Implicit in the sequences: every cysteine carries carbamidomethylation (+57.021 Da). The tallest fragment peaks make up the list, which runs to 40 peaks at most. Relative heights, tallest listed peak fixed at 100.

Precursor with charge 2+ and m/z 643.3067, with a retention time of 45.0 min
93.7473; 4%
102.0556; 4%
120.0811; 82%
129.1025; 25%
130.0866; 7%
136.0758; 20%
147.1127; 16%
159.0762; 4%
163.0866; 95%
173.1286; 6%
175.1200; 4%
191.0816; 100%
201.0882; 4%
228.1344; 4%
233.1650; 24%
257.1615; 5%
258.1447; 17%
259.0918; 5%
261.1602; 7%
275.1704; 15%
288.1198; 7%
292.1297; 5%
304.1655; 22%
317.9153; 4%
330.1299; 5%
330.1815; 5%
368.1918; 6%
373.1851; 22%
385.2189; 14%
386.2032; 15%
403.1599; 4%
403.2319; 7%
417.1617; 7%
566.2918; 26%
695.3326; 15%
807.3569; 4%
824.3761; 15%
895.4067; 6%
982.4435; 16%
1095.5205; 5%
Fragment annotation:
| m/z | ion |
|---|---|
| 147.1127 | y1 +K |
| 275.1704 | y2 +Q |
| 403.2319 | y3 +Q |
| 566.2918 | y4 +Y |
| 695.3326 | y5 +E |
| 824.3761 | y6 +E |
| 895.4067 | y7 +A |
| 982.4435 | y8 +S |
| 1095.5205 | y9 +L |
| 191.0816 | b1 +[+43.0058]-F |
| 304.1655 | b2 +L |
| 129.1025 | y1-H2O |
| 130.0866 | y1-NH3 |
| 257.1615 | y2-H2O |
| 258.1447 | y2-NH3 |
| 385.2189 | y3-H2O |
| 386.2032 | y3-NH3 |
| 807.3569 | y6-NH3 |
| 373.1851 | b3-H2O |
| 163.0866 | a1 |
| 159.0762 | internal SA |
| 201.0882 | internal AE |
| 259.0918 | internal EE |
| 288.1198 | internal SAE |
| 292.1297 | internal YQ |
| 330.1299 | internal AEE |
| 417.1617 | internal SAEE |
| 102.0556 | E immonium |
| 120.0811 | F immonium |
| 136.0758 | Y immonium |
Possible identities: {"[+43.0058]-FLSAEEYQQK": 0.99}
PTMs: carbamylation on the N-terminus
Calculated mass: 1284.5986 Da
Precursor error: +0.2 ppm
Matched intensity: 90%
Cleavages seen: 9 of 9
Protein: N-terminal kinase-like protein (SCYL1, Q96KG9)
Order not shown by the fragments: none

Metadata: Source organism: Homo sapiens. Sample conditions: material: lung tissue; clinical group: lung squamous cell carcinoma tumor; method: label-free LC-MS/MS, Q Exactive, basic reversed-phase fractionation; fraction: bRPLC fraction 07. enzyme=trypsin. Fragmentation type: HCD.